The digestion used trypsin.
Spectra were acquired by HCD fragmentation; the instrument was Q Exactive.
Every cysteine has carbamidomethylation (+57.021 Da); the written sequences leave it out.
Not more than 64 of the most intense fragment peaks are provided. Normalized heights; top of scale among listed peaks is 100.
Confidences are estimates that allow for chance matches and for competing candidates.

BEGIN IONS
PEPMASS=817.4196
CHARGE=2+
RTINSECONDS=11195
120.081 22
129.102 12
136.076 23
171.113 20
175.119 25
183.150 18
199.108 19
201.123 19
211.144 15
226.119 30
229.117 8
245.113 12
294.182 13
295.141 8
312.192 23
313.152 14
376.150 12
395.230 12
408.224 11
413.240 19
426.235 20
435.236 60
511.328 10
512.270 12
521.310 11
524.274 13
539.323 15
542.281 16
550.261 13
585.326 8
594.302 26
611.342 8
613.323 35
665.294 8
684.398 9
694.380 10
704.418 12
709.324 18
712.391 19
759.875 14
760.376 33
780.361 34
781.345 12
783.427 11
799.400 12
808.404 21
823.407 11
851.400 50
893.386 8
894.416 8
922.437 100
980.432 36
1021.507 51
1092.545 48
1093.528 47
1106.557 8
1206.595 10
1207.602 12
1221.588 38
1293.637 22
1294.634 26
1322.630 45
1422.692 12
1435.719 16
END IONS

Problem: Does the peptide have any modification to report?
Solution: No, none.

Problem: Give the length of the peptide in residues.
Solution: It has 16 residues.

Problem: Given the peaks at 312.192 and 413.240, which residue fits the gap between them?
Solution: A difference of 101.048 is observed; it matches threonine (T), residue mass 101.048.

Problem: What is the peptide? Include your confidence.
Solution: TPLTEAVAAADSQGRF
Confidence: 99%

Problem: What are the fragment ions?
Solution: 120.081 imm F | 171.113 a2 | 183.150 int. PL-CO | 199.108 b2 | 211.144 int. PL | 294.182 b3-H2O | 312.192 b3 | 395.230 b4-H2O | 413.240 b4 | 512.270 int. PLTEA | 524.274 b5-H2O | 542.281 b5 | 585.326 a6 | 594.302 y5 | 611.342 int. PLTEAV | 613.323 b6 | 684.398 a7 | 694.380 b7-H2O | 709.324 y6 | 712.391 b7 | 780.361 y7 | 783.427 b8 | 808.404 precursor-H2O²⁺ | 851.400 y8 | 922.437 y9 | 1021.507 y10 | 1092.545 y11 | 1221.588 y12 | 1294.634 b14-H2O | 1322.630 y13 | 1435.719 y14

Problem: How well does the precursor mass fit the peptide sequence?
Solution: Error in ppm: +8.5 (calculated m/z 817.4127).

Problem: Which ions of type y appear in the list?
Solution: y5, y6, y7, y8, y9, y10, y11, y12, y13 and y14.

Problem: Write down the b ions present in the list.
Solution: b2, b3, b4, b5, b6, b7 and b8.

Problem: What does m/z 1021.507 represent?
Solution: m/z 1021.507 is labelled y10, which refers to the last 10 residues (VAAADSQGRF), charge 1+.